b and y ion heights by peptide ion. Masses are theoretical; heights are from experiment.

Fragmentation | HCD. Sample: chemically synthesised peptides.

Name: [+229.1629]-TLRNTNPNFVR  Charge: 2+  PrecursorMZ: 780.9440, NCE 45
175.119,100 <y1+>
274.187,12 <y2+>
331.218,35 <b1+>
421.256,12 <y3+>
444.302,21 <b2+>
465.272,23 <b6++>
513.798,16 <b7++>
570.820,39 <b8++>
600.403,7 <b3+>
632.352,32 <y5+>
847.442,9 <y7+>
929.537,13 <b6+>
961.485,10 <y8+>
1140.632,8 <b8+>

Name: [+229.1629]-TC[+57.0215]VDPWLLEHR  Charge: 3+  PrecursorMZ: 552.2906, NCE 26
156.593,2 <y2++>
175.119,7 <y1+>
277.656,6 <y4++>
312.178,14 <y2+>
331.218,2 <b1+>
334.198,10 <y5++>
427.238,2 <y6++>
441.220,21 <y3+>
475.764,70 <y7++>
491.249,16 <b2+>
533.277,5 <y8++>
554.305,66 <y4+>
590.317,14 <b3+>
667.389,57 <y5+>
705.344,100 <b4+>
740.876,1 <b10++>
802.397,24 <b5+>
853.468,15 <y6+>
950.521,22 <y7+>
988.476,25 <b6+>
1065.548,2 <y8+>
1101.560,6 <b7+>
1343.687,1 <b9+>

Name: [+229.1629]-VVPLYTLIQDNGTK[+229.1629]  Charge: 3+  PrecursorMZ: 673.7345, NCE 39
329.239,14 <b1+>
376.276,83 <y1+>
428.307,82 <b2+>
477.323,21 <y2+>
534.345,34 <y3+>
638.444,100 <b4+>
648.388,43 <y4+>
763.415,49 <y5+>
801.507,31 <b5+>
891.473,31 <y6+>
902.555,35 <b6+>
1015.639,20 <b7+>

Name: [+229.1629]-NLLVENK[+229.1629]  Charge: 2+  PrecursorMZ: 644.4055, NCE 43
344.213,100 <b1+>
376.276,25 <y1+>
457.297,75 <b2+>
490.319,29 <y2+>
570.381,60 <b3+>
619.361,26 <y3+>
669.450,20 <b4+>
718.430,19 <y4+>
798.492,8 <b5+>
831.514,9 <y5+>
912.535,4 <b6+>
944.598,4 <y6+>

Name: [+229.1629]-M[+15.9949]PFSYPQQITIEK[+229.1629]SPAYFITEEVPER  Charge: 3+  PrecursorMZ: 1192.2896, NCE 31
175.119,25 <y1+>
377.206,100 <b1+>
401.214,25 <y3+>
500.283,50 <y4+>
871.422,50 <b5+>
948.009,50 <y14++>
1019.558,50 <b13++>
1063.074,50 <b14++>
1119.568,50 <y9+>
1352.723,75 <y21++>
1450.721,50 <y12+>
1537.753,25 <y13+>
1599.832,75 <y25++>

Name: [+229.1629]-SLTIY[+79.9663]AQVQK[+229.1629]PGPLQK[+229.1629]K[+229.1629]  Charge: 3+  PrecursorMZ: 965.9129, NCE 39
317.202,72 <b1+>
376.276,61 <y1+>
430.286,55 <b2+>
431.300,8 <y3++>
531.334,71 <b3+>
536.368,8 <y5++>
564.879,9 <y6++>
613.405,62 <y7++>
644.418,50 <b4+>
733.534,32 <y2+>
792.034,23 <y8++>
835.968,17 <b10++>
856.063,9 <y9++>
861.592,15 <y3+>
887.448,23 <b5+>
905.598,6 <y10++>
958.485,15 <b6+>
974.676,6 <y4+>
1005.146,10 <y12++>
1071.729,28 <y5+>
1086.543,16 <b7+>
1128.750,22 <y6+>
1185.612,11 <b8+>
1225.803,100 <y7+>
1313.670,5 <b9+>

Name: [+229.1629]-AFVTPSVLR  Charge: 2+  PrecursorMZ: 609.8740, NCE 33
175.119,100 <y1+>
301.207,75 <b1+>
448.276,50 <b2+>
547.344,50 <b3+>
571.356,25 <y5+>
648.392,75 <b4+>
672.404,25 <y6+>
918.541,50 <y8+>
931.545,25 <b7+>

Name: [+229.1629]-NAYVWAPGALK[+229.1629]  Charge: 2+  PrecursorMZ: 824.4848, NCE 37
344.213,31 <b1+>
376.276,37 <y1+>
415.250,48 <b2+>
489.360,15 <y2+>
560.397,7 <y3+>
578.314,77 <b3+>
617.418,8 <y4+>
677.382,61 <b4+>
714.471,100 <y5+>
785.508,27 <y6+>
863.461,30 <b5+>
934.498,24 <b6+>
971.588,16 <y7+>
1070.656,5 <y8+>
1159.610,2 <b9+>
1233.719,3 <y9+>
1272.694,1 <b10+>
1304.756,1 <y10+>

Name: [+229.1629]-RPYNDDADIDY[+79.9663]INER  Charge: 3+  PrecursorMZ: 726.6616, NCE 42
175.119,53 <y1+>
193.639,5 <b1++>
304.162,14 <y2+>
323.697,2 <b3++>
380.719,7 <b4++>
386.271,14 <b1+>
418.204,14 <y3+>
438.232,60 <b5++>
495.746,86 <b6++>
531.289,18 <y4+>
588.778,100 <b8++>
645.320,8 <b9++>
646.387,4 <b3+>
702.833,66 <b10++>
760.430,3 <b4+>
774.318,26 <y5+>
824.348,6 <b11++>
875.457,5 <b5+>
889.345,22 <y6+>
990.484,9 <b6+>
1002.429,18 <y7+>
1117.456,6 <y8+>
1176.548,12 <b8+>
1188.493,10 <y9+>
1303.520,4 <y10+>
1404.659,5 <b10+>

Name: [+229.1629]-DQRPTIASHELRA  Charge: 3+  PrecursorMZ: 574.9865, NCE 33
315.182,31 <b3++>
345.197,92 <b1+>
359.240,54 <y3+>
549.809,8 <b8++>
618.338,23 <b9++>
682.860,62 <b10++>
689.881,100 <y12++>
712.374,15 <y6+>
739.402,8 <b11++>
783.411,38 <y7+>
1094.595,15 <y10+>

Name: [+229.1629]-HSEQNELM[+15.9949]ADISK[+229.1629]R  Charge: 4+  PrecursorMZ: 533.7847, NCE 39
175.119,12 <y1+>
184.118,14 <b1++>
227.634,16 <b2++>
266.692,3 <y2++>
292.156,24 <b3++>
310.208,6 <y3++>
356.185,37 <b4++>
366.750,100 <y4++>
367.229,54 <b1+>
393.564,2 <y8+++>
413.206,26 <b5++>
424.264,16 <y5++>
454.261,30 <b2+>
459.782,42 <y6++>
477.728,21 <b6++>
533.300,44 <y7++>
583.304,48 <b3+>
589.842,27 <y8++>
619.409,2 <y3+>
654.363,10 <y9++>
711.362,22 <b4+>
732.493,3 <y4+>
775.414,2 <y11++>
825.405,5 <b5+>
847.520,2 <y5+>
918.557,1 <y6+>
954.448,3 <b6+>

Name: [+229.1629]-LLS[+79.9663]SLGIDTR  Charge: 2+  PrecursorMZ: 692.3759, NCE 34
175.119,10 <y1+>
276.167,100 <y2+>
343.254,17 <b1+>
391.194,2 <y3+>
456.338,14 <b2+>
561.299,2 <y5+>
761.415,7 <y7+>
880.474,2 <b6+>
993.558,3 <b7+>
1108.585,8 <b8+>

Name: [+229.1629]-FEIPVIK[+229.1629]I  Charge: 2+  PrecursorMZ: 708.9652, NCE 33
377.239,22 <b1+>
489.360,22 <y2+>
506.281,81 <b2+>
602.444,14 <y3+>
619.365,85 <b3+>
643.418,43 <b7++>
701.512,4 <y4+>
716.418,4 <b4+>
798.565,100 <y5+>
815.486,10 <b5+>
911.649,15 <y6+>
928.570,7 <b6+>
1040.692,10 <y7+>